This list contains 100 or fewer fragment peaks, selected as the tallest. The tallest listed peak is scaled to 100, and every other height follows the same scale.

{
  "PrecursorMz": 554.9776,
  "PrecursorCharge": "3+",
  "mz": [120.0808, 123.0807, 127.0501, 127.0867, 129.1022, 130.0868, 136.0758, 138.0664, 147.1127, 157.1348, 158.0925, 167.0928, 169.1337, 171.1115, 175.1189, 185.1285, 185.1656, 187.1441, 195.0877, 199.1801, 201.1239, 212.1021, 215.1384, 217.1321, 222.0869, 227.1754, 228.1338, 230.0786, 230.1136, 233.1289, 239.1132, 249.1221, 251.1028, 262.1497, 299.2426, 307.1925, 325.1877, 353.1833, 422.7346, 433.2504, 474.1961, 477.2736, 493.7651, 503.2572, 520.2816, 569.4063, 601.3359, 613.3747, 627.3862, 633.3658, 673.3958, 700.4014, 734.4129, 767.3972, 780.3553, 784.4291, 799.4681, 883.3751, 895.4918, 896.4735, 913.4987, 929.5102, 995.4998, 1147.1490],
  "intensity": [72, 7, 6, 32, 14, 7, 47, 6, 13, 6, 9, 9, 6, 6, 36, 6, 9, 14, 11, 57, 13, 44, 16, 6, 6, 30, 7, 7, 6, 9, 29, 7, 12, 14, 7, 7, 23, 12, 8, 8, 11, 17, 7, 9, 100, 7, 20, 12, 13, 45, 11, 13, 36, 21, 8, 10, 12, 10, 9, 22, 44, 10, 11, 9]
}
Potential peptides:
1) YPNLLVTQTLSK(carb)SR [90%]
Modified residues: carbamylation on K12
Molecular formula: C73H123N21O23
Monoisotopic mass: 1661.9101 Da
Error: +0.5 ppm
Share of listed intensity explained: 36%
From protein: Histidinol-phosphate aminotransferase 1 (hisC1, Q9HVX0)
Location: 199-212
Species: Pseudomonas aeruginosa
Observed mass: 1661.911 Da
Annotated peaks: 175.1189 [y(1)] | 262.1497 [y(2)] | 433.2504 [y(3)] | 217.1321 [y(3)²⁺] | 520.2816 [y(4)] | 633.3658 [y(5)] | 734.4129 [y(6)] | 601.3359 [b(5)] | 700.4014 [b(6)] | 929.5102 [b(8)] | 158.0925 [y(1)-NH3] | 503.2572 [y(4)-NH3] | 422.7346 [y(7)-H2O²⁺] | 784.4291 [b(7)-NH3] | 233.1289 [a(2)] | 325.1877 [internal-PNL] | 136.0758 [Imm-Y]

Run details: Source species: Pseudomonas aeruginosa BWHPSA046. Sample conditions: strain: PAO1; material: total cell lysate; extract: streptavidin enrichment of desthiobiotin-clicked proteins. The sample was digested using trypsin. The measurements were made on Q Exactive Plus. Fragment m/z values are singly charged equivalents where a charge could be assigned, and as recorded otherwise.